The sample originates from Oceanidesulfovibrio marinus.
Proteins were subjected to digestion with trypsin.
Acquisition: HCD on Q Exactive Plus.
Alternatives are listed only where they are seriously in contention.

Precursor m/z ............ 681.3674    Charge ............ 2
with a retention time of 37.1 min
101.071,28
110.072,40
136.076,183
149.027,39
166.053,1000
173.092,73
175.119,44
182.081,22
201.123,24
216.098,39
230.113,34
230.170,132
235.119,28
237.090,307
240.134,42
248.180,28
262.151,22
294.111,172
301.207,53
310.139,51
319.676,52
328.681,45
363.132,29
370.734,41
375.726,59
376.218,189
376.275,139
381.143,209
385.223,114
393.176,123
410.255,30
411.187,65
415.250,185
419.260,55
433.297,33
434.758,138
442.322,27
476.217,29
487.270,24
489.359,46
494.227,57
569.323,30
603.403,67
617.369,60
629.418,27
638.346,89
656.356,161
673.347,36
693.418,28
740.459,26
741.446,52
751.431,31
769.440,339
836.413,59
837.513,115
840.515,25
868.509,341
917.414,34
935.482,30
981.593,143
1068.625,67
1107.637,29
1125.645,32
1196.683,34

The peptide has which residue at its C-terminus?
M = methionine.

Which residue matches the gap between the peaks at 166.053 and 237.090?
Subtraction gives 71.037, which matches the residue mass of alanine (A) (71.037).

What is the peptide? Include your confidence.
[TMT6plex]-ANPGSLVLSGAM[Oxidation]
Conf.: confident, 99%

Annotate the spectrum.
166.053 y1; 173.092 y2-CH4SO; 201.123 internal SL; 216.098 internal SGA; 230.113 y3-CH4SO; 230.170 tag ion; 237.090 y2; 294.111 y3; 301.207 b1; 363.132 y4-H2O; 381.143 y4; 415.250 b2; 476.217 y5-H2O; 494.227 y5; 569.323 b4; 638.346 b5-H2O; 656.356 b5; 741.446 a6; 751.431 b6-H2O; 769.440 b6; 840.515 a7; 868.509 b7; 981.593 b8; 1068.625 b9; 1107.637 b10-H2O; 1125.645 b10; 1196.683 b11

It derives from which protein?
isocitrate dehydrogenase (NADP(+)) (E8L03_10170, A0ABX6NFC1), residues 317 to 328 (other genes whose proteins hold it: 1).

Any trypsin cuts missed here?
Count: 0.

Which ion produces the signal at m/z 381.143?
m/z 381.143 is due to y4, that is, the last 4 residues (SGAM), charge 1+.

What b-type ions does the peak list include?
b1, b2, b4, b5, b6, b7, b8, b9, b10 and b11.